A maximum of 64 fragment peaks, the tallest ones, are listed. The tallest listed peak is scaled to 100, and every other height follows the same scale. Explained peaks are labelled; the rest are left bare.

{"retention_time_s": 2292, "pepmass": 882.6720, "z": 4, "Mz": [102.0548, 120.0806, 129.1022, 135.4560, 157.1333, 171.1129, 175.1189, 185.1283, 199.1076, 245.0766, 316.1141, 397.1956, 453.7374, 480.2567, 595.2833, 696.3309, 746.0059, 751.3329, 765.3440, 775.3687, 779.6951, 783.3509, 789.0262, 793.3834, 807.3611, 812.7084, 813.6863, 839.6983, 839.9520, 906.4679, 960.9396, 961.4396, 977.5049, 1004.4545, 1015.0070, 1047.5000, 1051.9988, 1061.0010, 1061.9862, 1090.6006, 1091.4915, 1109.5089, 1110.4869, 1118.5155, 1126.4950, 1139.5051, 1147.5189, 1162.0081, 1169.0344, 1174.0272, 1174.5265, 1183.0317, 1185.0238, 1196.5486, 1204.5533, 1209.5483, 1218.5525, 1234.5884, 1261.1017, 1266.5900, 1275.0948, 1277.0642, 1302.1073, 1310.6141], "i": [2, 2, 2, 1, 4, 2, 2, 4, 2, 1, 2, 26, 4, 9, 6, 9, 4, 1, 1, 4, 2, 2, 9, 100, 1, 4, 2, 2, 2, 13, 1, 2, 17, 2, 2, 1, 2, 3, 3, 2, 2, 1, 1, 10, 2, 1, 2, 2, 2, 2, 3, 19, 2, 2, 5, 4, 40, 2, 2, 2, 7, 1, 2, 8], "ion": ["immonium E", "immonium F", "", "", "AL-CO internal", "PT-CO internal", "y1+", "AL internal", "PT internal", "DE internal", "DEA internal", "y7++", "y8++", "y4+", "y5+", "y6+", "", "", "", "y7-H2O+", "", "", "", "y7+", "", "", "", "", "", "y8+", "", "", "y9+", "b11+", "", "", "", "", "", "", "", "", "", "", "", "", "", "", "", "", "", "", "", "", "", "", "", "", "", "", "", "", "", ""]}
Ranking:
* TCIEALAAACGHTQSLHTNSLDEAIALPTDFSAR	90%
Formula: C149H239N43O52S2
Theoretical neutral mass: 3526.6821 Da
Error: -6.6 ppm
Bond coverage: 8 of 33
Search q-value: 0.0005
Neutral mass: 3526.659 Da
Stretches of unproven order: T1-G11, H12-I25, F31-A33

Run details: The sample comes from Akkermansia muciniphila ATCC BAA-835. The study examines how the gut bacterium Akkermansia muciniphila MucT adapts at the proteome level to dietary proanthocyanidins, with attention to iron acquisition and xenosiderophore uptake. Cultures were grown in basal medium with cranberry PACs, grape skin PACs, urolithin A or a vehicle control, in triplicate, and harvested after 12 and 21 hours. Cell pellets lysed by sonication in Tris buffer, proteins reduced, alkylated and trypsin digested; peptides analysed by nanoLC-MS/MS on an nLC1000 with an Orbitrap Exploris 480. Recorded for this sample: strain: MucT (ATCC BAA-835); material: cells; medium: basal medium; treatment: vehicle control; time: 21 h. Proteolytic enzyme: trypsin. Fragment spectra were generated by HCD and measured on Orbitrap Exploris 480.